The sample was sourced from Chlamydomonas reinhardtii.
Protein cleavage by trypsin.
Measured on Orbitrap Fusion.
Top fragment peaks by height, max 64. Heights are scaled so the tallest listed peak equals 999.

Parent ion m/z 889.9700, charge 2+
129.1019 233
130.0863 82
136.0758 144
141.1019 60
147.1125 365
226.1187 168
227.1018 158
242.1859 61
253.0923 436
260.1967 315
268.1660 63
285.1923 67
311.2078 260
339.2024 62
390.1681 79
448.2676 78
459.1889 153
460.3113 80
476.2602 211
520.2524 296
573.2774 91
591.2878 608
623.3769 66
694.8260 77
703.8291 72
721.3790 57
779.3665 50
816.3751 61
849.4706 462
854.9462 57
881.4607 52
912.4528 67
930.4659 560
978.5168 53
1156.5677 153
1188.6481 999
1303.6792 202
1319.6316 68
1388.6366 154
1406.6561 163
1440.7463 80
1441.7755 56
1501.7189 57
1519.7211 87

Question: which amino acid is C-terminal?
The residue is lysine (K).

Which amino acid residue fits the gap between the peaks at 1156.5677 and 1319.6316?
They sit 163.0639 apart, and that matches tyrosine (Y) (residue mass 163.0633).

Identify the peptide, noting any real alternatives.
APGLHDPIEPEYSILK [0.99]

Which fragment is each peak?
147.1125 y_1; 260.1967 y_2; 460.3113 y_4; 623.3769 y_5; 849.4706 y_7; 978.5168 y_8; 1188.6481 y_10; 1303.6792 y_11; 1440.7463 y_12; 226.1187 b_3; 339.2024 b_4; 476.2602 b_5; 591.2878 b_6; 930.4659 b_9; 1156.5677 b_11; 1319.6316 b_12; 1406.6561 b_13; 703.8291 b_13++; 129.1019 y_1-H2O; 130.0863 y_1-NH3; 242.1859 y_2-H2O; 573.2774 b_6-H2O; 912.4528 b_9-H2O; 1388.6366 b_13-H2O; 694.8260 b_13-H2O++; 1501.7189 b_14-H2O; 141.1019 a_2; 311.2078 a_4; 448.2676 a_5; 881.4607 precursor-NH3++; 227.1018 int EP; 253.0923 int HD; 268.1660 int PGL; 390.1681 int PEY; 520.2524 int PGLHD; 136.0758 Imm-Y